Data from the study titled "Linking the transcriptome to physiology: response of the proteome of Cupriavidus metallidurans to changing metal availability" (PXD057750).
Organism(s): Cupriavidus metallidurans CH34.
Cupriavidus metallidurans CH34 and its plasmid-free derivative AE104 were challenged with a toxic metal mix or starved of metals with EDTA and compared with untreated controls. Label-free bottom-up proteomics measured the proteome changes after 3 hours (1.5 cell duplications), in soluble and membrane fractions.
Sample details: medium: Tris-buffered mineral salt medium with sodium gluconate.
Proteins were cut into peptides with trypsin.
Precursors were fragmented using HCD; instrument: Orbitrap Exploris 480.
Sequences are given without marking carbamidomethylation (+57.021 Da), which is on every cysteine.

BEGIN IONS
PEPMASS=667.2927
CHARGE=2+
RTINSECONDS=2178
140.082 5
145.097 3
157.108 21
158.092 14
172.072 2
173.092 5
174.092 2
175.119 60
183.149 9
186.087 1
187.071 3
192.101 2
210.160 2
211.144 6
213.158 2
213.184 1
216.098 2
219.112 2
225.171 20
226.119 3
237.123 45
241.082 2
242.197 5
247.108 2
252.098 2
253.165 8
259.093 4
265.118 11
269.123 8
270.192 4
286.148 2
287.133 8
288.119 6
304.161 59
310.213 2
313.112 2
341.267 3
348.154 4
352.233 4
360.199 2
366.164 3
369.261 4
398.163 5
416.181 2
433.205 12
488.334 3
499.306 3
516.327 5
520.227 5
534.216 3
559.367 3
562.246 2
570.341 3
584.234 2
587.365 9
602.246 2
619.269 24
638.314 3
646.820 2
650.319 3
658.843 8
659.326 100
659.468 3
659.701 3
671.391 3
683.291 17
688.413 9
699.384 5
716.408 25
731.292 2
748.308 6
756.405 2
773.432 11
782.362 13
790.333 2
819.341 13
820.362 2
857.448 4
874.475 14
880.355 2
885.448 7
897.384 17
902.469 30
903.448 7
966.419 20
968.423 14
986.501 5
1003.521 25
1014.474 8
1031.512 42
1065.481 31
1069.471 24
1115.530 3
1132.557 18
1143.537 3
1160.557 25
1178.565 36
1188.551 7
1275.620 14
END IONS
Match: TYTADVYCNAR (prob. 0.99)
Elemental formula: C56H84N16O20S
Theoretical neutral mass: 1332.5769 Da
Matched intensity: 26%
Cleavages seen: 8 of 10
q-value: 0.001
From protein: Threonine synthase (thrC, Q1LLY2)
Position in protein: 78-88
Organism: Cupriavidus metallidurans
Neutral mass: 1332.571 Da
Order not shown by the fragments: T1-Y2, N9-A10
Peak identities: y1+ (175.119); a2+ (237.123); y9+ (1069.471); y1-H2O+ (157.108); y7+ (897.384); y5+ (683.291); y8+ (968.423); y1-NH3+ (158.092); y6+ (782.362); b2+ (265.118); int. TAD (288.119); y4+ (520.227); b3-H2O+ (348.154); b5-H2O+ (534.216); b3+ (366.164); y3+ (360.199); y7-NH3+ (880.355); b2-H2O+ (247.108)